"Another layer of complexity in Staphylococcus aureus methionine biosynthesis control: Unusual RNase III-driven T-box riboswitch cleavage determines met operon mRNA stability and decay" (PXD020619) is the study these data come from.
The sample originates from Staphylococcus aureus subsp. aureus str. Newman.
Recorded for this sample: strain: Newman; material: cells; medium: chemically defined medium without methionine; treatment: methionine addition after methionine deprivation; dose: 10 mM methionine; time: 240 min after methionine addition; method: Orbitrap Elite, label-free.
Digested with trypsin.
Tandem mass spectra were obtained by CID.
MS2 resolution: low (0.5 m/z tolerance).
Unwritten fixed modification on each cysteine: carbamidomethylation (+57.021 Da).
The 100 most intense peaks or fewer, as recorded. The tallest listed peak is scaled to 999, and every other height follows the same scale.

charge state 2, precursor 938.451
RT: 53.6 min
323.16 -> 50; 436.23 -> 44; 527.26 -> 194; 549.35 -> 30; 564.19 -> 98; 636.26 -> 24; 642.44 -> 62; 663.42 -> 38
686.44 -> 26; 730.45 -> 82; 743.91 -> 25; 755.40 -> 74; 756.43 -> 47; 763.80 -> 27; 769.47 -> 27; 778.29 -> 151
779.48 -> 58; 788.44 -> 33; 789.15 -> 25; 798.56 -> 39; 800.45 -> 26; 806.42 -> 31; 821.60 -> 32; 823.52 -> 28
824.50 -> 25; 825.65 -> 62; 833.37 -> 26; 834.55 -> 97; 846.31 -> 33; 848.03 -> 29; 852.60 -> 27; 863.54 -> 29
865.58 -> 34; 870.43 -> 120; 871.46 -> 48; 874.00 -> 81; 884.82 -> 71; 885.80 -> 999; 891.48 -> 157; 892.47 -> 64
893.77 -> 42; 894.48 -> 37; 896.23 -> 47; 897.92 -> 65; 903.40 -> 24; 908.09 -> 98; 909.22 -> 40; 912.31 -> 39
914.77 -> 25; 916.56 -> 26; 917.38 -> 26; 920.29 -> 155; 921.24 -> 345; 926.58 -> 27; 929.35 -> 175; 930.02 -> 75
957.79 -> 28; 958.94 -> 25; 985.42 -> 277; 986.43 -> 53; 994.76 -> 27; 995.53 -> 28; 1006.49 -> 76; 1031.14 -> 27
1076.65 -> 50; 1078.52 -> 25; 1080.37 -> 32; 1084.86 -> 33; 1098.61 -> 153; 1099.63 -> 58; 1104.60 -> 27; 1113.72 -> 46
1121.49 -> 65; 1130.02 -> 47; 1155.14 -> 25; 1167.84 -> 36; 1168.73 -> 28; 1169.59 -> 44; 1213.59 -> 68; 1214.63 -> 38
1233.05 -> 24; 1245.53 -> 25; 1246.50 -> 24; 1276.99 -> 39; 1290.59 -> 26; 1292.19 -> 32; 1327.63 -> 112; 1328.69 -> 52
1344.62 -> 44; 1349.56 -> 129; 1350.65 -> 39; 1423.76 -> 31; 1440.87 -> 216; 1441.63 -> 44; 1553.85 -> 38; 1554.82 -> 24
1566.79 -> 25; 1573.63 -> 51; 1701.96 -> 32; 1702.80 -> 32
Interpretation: AHNIINDIN(deam)DIDGTGHR
Certainty: 0.99
Chemical formula: C77H122N26O29
Theoretical neutral mass: 1874.8871 Da
Explained intensity: 42%
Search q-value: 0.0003
Neutral mass: 1874.887 Da
Peaks accounted for: {"985.42": "y9", "1440.87": "y13", "527.26": "y5", "929.35": "p-H2O²⁺", "891.48": "b8", "1098.61": "y10", "778.29": "b7", "1349.56": "b12", "870.43": "y8", "1327.63": "y12", "834.55": "y15²⁺", "1006.49": "b9", "755.40": "y7", "1213.59": "y11", "1121.49": "b10", "892.47": "b8 13C", "642.44": "y6", "779.48": "b7 13C", "1099.63": "y10 13C", "986.43": "y9 13C", "1328.69": "y12 13C", "323.16": "b3", "871.46": "y8 13C", "756.43": "y7 13C", "436.23": "b4", "1350.65": "b12 13C", "663.42": "b6", "1553.85": "y14", "1214.63": "y11 13C", "549.35": "b5", "1104.60": "b10-NH3", "1554.82": "y14 13C"}